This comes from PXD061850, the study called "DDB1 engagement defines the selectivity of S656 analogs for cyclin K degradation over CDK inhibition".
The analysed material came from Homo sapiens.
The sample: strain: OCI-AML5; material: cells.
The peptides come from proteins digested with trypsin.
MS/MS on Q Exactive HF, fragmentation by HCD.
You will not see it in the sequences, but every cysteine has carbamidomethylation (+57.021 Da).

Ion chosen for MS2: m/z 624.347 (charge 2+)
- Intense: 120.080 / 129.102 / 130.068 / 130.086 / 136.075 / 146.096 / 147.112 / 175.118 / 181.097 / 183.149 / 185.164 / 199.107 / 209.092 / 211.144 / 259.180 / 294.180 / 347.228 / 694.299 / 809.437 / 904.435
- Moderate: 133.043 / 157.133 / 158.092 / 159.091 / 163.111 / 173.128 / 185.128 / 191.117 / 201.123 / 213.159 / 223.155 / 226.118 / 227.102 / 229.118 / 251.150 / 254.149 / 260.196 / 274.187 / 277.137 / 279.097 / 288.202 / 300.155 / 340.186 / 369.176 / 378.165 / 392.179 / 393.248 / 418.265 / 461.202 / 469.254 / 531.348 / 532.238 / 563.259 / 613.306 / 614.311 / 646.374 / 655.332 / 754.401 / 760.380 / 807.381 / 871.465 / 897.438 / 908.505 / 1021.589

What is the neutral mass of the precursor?
1246.679 Da = 2 × (m/z − 1.00728).

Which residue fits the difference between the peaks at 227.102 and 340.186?
The gap amounts to 113.084; the matching residue is leucine or isoleucine (L/I) at residue mass 113.084.

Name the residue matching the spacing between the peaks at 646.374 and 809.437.
The gap is 163.063, which matches tyrosine (Y), residue mass 163.063.

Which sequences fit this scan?
EPLVYDLASLK
Estimated probability: 0.99
Could also be: -

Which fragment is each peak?
- y1-18, 129.102
- y1-17, 130.086
- imm(Y), 136.075
- y1, 147.112
- a2, 199.107
- b2-18, 209.092
- b2, 227.102
- y2, 260.196
- DLA internal, 300.155
- b3, 340.186
- y3, 347.228
- VYD internal, 378.165
- YDL internal, 392.179
- y4, 418.265
- y5, 531.348
- y6, 646.374
- y7, 809.437
- y8, 908.505
- y9, 1021.589
Another precursor seems to contribute: AFIHWVSQPLMCEVR, charge 3, m/z 624.98; its peaks: y1 175.118, y2 274.187, b4 469.254, y4 563.259, b5 655.332, y5 694.299, b6 754.401, y6 807.381, y7 904.435